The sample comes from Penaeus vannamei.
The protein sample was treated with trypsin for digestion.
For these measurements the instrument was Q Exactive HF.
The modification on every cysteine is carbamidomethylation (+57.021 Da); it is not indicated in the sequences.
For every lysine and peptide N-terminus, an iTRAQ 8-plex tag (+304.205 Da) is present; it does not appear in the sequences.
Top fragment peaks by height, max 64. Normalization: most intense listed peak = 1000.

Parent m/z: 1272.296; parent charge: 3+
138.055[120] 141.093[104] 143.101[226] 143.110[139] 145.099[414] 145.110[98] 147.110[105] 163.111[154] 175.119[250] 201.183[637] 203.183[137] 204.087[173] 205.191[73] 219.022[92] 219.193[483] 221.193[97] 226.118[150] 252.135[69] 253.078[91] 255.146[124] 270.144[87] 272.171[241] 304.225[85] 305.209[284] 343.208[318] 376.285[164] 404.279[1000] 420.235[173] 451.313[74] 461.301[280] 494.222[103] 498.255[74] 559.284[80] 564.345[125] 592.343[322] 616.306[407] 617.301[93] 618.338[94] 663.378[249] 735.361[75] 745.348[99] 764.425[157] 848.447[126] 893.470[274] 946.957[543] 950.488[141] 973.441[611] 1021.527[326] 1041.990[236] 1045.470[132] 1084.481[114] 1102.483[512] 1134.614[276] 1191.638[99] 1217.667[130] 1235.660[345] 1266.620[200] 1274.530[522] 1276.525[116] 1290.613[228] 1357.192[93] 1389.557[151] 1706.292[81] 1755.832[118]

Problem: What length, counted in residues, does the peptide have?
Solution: 31 residues long.

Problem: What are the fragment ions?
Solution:
m/z 175.119: y1
m/z 272.171: y2
m/z 343.208: y3
m/z 559.284: y5
m/z 616.306: y6
m/z 745.348: y7
m/z 973.441: y9
m/z 1102.483: y10
m/z 1274.530: y12
m/z 1389.557: y13
m/z 1041.990: y16²⁺
m/z 1290.613: y21²⁺
m/z 1706.292: y30²⁺
m/z 404.279: b1
m/z 461.301: b2
m/z 592.343: b3
m/z 663.378: b4
m/z 764.425: b5
m/z 893.470: b6
m/z 950.488: b7
m/z 1021.527: b8
m/z 1134.614: b9
m/z 1235.660: b10
m/z 1357.192: b21²⁺
m/z 255.146: y2-NH3
m/z 1084.481: y10-H2O
m/z 376.285: a1
m/z 564.345: a3
m/z 1266.620: prec-NH3³⁺
m/z 252.135: int(TPA-H2O)
m/z 270.144: int(TPA)
m/z 498.255: int(PATLD)

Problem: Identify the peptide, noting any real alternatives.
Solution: VGMATEGALTPATLDFNKDGDEPMEGSEAPR
Chance of being right: 99%
Could also be: none

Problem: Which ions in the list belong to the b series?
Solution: b1, b2, b3, b4, b5, b6, b7, b8, b9, b10 and b21.

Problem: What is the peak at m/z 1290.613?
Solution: That peak, m/z 1290.613, is y21²⁺: the last 21 residues (PATLDFNKDGDEPMEGSEAPR), charge 2+.

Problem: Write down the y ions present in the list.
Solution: y1, y2, y3, y5, y6, y7, y9, y10, y12, y13, y16, y21 and y30.